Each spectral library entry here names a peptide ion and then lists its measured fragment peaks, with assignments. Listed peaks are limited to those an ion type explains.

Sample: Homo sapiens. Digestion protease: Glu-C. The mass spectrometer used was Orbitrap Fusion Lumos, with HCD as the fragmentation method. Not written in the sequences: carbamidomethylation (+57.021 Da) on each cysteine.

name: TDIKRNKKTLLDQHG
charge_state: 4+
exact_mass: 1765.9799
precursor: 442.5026
(110.072, 828) [immonium H]
(189.088, 281) [a2]
(213.099, 968) [y2]
(217.083, 413) [b2]
(323.147, 248) [y3-H2O]
(324.131, 448) [y3-NH3]
(328.223, 131) [TLL internal]
(341.158, 289) [y3]
(381.153, 182) [DQH internal]
(400.249, 110) [b10+++]
(438.001, 141) [parent-H2O++++]
(438.251, 168) [parent-NH3++++]
(456.186, 1000) [y4]
(479.950, 167) [y12+++]
(483.797, 121) [b8-H2O++]
(492.803, 243) [b8++]
(517.644, 459) [y13+++]
(527.341, 171) [KRNK internal]
(555.987, 501) [y14+++]
(569.270, 821) [y5]
(599.869, 256) [b10++]
(682.354, 250) [y6]
(719.420, 106) [y12++]
(783.402, 269) [y7]
Estimated confidence: very high

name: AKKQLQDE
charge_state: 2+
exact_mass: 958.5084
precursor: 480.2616
(84.044, 283) [immonium E-H2O]
(84.081, 392) [immonium K-NH3]
(86.096, 710) [immonium L/I]
(101.071, 231) [immonium Q]
(102.055, 351) [immonium E]
(130.050, 229) [y1-H2O]
(148.060, 1000) [y1]
(200.139, 275) [b2]
(242.150, 201) [QL internal]
(245.076, 180) [y2-H2O]
(263.087, 548) [y2]
(340.708, 105) [b6-NH3++]
(373.135, 128) [y3-H2O]
(391.145, 136) [y3]
(397.730, 434) [b7-H2O++]
(398.225, 387) [b7-NH3++]
(406.737, 401) [b7++]
(444.742, 264) [y7++]
(456.293, 186) [b4]
(504.228, 92) [y4]
(569.378, 150) [b5]
(697.435, 197) [b6]
(760.382, 623) [y6]
(795.438, 121) [b7-NH3]
Estimated confidence: very high